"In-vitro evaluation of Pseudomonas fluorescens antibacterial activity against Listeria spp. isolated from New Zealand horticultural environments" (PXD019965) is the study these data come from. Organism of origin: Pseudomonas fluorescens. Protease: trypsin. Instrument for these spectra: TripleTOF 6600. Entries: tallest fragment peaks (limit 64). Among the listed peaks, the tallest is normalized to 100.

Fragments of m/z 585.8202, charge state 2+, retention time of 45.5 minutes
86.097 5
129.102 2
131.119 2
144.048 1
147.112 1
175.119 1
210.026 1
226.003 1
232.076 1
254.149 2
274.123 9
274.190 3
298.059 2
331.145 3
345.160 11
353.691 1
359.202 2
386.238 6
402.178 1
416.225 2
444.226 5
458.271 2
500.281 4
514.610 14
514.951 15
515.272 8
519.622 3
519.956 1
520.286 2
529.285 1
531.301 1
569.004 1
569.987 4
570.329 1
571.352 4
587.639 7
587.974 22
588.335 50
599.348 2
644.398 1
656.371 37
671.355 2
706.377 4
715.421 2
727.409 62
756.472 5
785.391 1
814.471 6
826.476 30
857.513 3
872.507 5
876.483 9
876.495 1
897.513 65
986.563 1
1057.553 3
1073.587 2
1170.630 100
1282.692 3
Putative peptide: IC[Carbamidomethyl]AVAGVNPAAK
Chance of being right: 99%
Other contenders: none close
Mods: carbamidomethylation on C2
Molecular formula: C50H87N15O15S
Calculated monoisotopic mass: 1169.6227 Da
Matched intensity: 64%
Bonds covered: 9 of 11
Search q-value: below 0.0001
Species: Pseudomonas fluorescens
Measured neutral mass: 1169.626 Da
Matched peaks: y1 (147.112) | y4 (386.238) | y5 (500.281) | y6 (599.348) | y7 (656.371) | y8 (727.409) | y9 (826.476) | y10 (897.513) | y11 (1057.553) | b2 (274.123) | b3 (345.160) | b4 (444.226) | b7 (671.355) | b8 (785.391) | y1-18 (129.102) | prec (1170.630) | int(C[Carbamidomethyl]A) (232.076) | int(C[Carbamidomethyl]AV) (331.145) | int(C[Carbamidomethyl]AVA) (402.178) | imm L/I (86.097)